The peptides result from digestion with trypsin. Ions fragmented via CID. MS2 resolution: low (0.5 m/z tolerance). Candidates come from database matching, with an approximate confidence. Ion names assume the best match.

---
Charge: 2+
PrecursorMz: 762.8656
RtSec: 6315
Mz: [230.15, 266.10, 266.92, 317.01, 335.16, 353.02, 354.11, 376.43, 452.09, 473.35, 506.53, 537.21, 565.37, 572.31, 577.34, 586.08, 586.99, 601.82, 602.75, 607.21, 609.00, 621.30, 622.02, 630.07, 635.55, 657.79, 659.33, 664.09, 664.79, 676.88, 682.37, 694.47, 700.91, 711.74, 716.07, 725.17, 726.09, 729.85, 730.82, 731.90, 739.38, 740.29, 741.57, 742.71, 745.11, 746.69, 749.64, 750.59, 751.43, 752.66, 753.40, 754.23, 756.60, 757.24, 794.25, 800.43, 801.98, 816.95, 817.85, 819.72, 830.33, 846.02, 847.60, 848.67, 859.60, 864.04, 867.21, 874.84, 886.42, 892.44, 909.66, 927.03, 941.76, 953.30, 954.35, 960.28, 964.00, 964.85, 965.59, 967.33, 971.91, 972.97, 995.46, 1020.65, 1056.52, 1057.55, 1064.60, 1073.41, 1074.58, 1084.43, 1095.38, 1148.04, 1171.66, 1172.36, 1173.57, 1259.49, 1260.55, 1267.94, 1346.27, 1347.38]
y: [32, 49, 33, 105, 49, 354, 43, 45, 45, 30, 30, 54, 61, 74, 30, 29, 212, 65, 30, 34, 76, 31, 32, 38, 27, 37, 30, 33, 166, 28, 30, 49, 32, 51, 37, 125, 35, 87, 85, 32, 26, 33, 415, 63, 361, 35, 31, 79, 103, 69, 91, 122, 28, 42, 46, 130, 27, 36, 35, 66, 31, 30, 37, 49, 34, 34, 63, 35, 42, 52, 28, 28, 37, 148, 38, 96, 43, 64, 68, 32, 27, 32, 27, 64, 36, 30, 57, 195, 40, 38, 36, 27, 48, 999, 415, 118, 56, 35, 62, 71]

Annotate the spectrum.
266.10 = y2+, 353.02 = y3+, 452.09 = y4+, 725.17 = y6+, 953.30 = y8+, 572.31 = b3+, 800.43 = b5+, 960.28 = b6+, 1073.41 = b7+, 1172.36 = b8+, 1259.49 = b9+, 659.33 = a4+, 354.11 = y3+ M+1, 726.09 = y6+ M+1, 954.35 = y8+ M+1, 1074.58 = b7+ M+1, 1260.55 = b9+ M+1

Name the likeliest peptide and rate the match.
* [TMT6plex]-QDVDLC[Carbamidomethyl]LVSSC[Carbamidomethyl] - very high

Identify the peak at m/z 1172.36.
What appears at m/z 1172.36 is b8+, namely the first 8 residues (QDVDLCLV), charge 1+.

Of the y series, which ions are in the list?
y2, y3, y4, y6 and y8.